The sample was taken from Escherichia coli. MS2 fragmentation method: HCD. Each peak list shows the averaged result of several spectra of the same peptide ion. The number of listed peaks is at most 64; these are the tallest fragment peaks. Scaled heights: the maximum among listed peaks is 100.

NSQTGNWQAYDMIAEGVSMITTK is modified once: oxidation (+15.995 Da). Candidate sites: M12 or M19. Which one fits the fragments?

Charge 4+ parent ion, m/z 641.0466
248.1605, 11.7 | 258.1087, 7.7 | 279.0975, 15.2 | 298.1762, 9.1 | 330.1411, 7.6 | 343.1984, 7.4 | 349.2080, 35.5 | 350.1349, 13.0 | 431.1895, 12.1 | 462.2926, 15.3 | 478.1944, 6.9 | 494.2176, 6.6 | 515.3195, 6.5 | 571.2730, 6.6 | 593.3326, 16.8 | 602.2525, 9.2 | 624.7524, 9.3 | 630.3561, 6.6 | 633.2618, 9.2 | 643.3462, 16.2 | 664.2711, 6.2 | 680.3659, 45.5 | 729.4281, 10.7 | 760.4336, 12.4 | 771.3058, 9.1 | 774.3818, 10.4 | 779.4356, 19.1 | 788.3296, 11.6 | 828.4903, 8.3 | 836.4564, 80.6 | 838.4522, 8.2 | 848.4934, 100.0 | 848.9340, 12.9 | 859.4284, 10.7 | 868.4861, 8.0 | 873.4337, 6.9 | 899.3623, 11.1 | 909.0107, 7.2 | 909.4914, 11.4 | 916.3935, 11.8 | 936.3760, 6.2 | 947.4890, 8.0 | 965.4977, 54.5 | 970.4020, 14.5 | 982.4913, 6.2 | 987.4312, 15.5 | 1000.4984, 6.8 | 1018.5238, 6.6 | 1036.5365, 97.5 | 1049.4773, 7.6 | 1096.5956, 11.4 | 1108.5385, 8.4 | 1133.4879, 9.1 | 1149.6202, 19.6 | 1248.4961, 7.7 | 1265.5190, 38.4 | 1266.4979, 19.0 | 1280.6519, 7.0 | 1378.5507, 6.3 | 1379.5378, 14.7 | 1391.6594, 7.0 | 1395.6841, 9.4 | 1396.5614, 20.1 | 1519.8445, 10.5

The modification sits at M12, so the peptide is NSQTGNWQAYDM[+15.9949]IAEGVSMITTK. Ion evidence (y8 at 836.4564, y9 at 965.4977 and y10 at 1036.5365) fits M12, not M19.

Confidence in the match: 0.99
Fragment assignments: y2 248.16; y3 349.21; y4 462.29; y5 593.33; y6 680.37; y7 779.44; y8 836.46; y9 965.50; y10 1036.54; y11 1149.62; b3 330.14; b4 431.19; b6 602.25; b7 788.33; b8 916.39; b9 987.43; b11 1265.52; y9-H2O 947.49; y10-H2O 1018.52; b7-NH3 771.31; b8-NH3 899.36; b9-NH3 970.40; b11-NH3 1248.50; int(AEG) 258.11; int(YD) 279.10; int(AYD) 350.13; int(QAYD) 478.19